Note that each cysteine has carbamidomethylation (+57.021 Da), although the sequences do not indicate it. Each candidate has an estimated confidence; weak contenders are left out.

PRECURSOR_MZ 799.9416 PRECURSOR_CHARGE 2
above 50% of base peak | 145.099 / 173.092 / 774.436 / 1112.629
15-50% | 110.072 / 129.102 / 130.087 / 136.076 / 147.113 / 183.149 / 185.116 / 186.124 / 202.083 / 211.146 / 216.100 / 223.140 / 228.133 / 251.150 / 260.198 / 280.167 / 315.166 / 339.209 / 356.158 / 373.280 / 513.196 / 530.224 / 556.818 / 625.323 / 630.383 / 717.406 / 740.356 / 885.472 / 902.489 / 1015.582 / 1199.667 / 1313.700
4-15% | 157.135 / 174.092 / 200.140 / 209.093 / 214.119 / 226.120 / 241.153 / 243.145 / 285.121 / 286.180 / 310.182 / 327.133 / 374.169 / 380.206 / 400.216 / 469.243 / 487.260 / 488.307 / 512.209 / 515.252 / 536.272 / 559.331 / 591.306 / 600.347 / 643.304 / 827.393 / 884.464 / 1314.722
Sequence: TAINSPIQGSAADILK
Estimated confidence: 99%
Molecular formula: C69H119N19O24
Bond coverage: 13 of 15
Protein match: DNA polymerase I (polA, P59199)
Neutral mass: 1597.869 Da
Residues the ladder does not order: T1-A2
Interpreted peaks:
m/z 147.113: y1
m/z 260.198: y2
m/z 373.280: y3
m/z 488.307: y4
m/z 630.383: y6
m/z 717.406: y7
m/z 774.436: y8
m/z 902.489: y9
m/z 1015.582: y10
m/z 1112.629: y11
m/z 556.818: y11 2+
m/z 1199.667: y12
m/z 1313.700: y13
m/z 173.092: b2
m/z 286.180: b3
m/z 400.216: b4
m/z 487.260: b5
m/z 129.102: y1-H2O
m/z 130.087: y1-NH3
m/z 885.472: y9-NH3
m/z 469.243: b5-H2O
m/z 145.099: a2
m/z 183.149: internal-PI-CO
m/z 200.140: internal-IN-CO
m/z 202.083: internal-NS
m/z 211.146: internal-PI
m/z 216.100: internal-GSA
m/z 228.133: internal-IN
m/z 315.166: internal-INS

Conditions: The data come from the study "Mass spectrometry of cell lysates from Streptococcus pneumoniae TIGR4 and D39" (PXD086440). Species listed for the study: Streptococcus pneumoniae TIGR4 and Streptococcus pneumoniae D39. Experimental condition: strain: TIGR4; genotype: wild type; material: cell lysate; extract: size-exclusion fractions 4-5, >10 kDa, SDS-PAGE band. The digest was prepared with trypsin. The experiment used Q Exactive HF as its mass spectrometer.